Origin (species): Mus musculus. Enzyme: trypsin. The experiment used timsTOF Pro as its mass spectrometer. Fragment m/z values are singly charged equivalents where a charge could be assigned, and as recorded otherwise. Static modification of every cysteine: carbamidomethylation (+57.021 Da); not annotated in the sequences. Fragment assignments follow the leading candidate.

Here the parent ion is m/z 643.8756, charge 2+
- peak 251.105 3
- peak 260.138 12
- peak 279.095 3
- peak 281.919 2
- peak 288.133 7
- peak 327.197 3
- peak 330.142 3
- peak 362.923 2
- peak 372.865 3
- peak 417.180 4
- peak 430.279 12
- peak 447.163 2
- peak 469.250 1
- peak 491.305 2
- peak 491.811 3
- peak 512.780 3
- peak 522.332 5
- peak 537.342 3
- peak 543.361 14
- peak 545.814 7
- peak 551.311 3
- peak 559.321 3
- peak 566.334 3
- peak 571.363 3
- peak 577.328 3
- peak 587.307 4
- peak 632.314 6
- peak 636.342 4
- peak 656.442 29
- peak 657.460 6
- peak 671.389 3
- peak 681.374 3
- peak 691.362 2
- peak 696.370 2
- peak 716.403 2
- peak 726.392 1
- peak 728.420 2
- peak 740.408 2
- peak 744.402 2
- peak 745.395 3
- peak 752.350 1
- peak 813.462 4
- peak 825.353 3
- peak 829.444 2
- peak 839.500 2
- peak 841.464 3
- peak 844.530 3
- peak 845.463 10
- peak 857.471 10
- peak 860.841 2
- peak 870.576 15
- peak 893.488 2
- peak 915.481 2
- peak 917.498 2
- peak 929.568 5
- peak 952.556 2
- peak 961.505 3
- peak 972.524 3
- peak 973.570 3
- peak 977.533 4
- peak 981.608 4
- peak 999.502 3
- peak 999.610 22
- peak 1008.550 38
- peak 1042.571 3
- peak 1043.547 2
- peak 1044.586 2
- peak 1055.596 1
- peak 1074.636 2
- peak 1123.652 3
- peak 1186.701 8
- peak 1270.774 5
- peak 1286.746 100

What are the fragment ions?
430.279,y4
543.361,y5
656.442,y6
870.576,y7
999.610,y8
288.133,b2
417.180,b3
744.402,b5
857.471,b6
981.608,y8-H2O
491.305,y8-H2O++
726.392,b5-H2O
952.556,b7-H2O
512.780,b8-NH3++
260.138,a2
1286.746,parent
491.811,y8-H2O++ isotope

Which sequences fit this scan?
TWEK(hib)LLLAAR
How sure: 90%

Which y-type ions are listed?
y4, y5, y6, y7 and y8.